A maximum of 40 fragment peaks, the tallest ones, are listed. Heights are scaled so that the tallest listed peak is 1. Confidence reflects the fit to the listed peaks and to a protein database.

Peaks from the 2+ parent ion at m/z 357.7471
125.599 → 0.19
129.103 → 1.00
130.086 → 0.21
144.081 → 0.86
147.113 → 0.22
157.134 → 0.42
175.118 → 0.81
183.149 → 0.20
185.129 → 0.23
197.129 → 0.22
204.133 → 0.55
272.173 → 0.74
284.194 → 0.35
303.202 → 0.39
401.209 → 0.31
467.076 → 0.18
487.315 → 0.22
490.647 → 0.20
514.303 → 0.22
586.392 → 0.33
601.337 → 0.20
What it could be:
1. KVALVGK (99%)
Elemental formula: C33H63N9O8 | Theoretical neutral mass: 713.4800 Da | Intensity explained: 41% | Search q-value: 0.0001 | Protein match: Probable cytosol aminopeptidase (pepA, P9WHT3) | Precursor neutral mass: 713.480 Da | Order taken from the database: A3-L4
Annotation: 147.11 y1+ | 204.13 y2+ | 303.20 y3+ | 487.32 y5+ | 586.39 y6+ | 129.10 y1-H2O+ | 130.09 y1-NH3+ | 284.19 VAL internal

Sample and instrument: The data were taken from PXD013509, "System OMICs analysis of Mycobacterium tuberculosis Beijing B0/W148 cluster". Organism of origin: Mycobacterium tuberculosis. Recorded for this sample: material: cells; medium: Middlebrook 7H9 with OADC; extract: whole-cell lysate, in-gel trypsin digest. The protein sample was treated with trypsin for digestion. Recorded on Q Exactive.